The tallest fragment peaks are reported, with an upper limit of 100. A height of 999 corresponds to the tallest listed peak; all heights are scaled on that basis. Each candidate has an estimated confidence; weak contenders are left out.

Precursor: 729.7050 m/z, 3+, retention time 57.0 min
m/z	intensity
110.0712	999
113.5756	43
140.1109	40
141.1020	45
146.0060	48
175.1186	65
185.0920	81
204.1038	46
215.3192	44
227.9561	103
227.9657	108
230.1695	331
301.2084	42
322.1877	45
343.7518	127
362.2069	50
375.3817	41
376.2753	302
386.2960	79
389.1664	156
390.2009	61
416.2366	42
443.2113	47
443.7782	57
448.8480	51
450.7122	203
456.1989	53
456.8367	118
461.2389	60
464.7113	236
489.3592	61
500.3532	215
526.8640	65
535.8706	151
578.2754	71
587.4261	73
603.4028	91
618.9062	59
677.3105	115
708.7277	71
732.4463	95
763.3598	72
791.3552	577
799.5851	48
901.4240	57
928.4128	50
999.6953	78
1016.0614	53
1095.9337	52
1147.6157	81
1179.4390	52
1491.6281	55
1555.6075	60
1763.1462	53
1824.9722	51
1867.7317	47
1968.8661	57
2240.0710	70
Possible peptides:
- (tmt)-C(cam)ASENHINNWENIK(tmt): 99%
PTMs: a TMT 6/10/11-plex tag on the N-terminus, carbamidomethylation on C1 and a TMT 6/10/11-plex tag on K14; Chemical formula: C88[13C]8H149N25[15N]2O29S; Matched intensity: 51%; Cleavages seen: 10 of 13; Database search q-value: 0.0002; Precursor neutral mass: 2186.093 Da
Fragment ions: imm(H) 110.0712, whole tag 230.1695, a1 362.2069, y1 376.2753, b1 390.2009, b6-NH3^2 456.1989, b2 461.2389, b6^2 464.7113, y2 489.3592, b8^2 578.2754, y3 603.4028, b4 677.3105, y4 732.4463, a5 763.3598, b5 791.3552, b6 928.4128

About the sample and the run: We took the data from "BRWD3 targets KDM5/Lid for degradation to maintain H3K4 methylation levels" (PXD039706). organism=Drosophila melanogaster. Sample details: material: embryos; time: 18-24 h after egg laying; extract: anti-HA immunoprecipitation; mixed conditions: BRWD3-HA IP and Oregon-R control IP, 3 replicates each. Digest: trypsin. These are HCD spectra acquired on Orbitrap Fusion.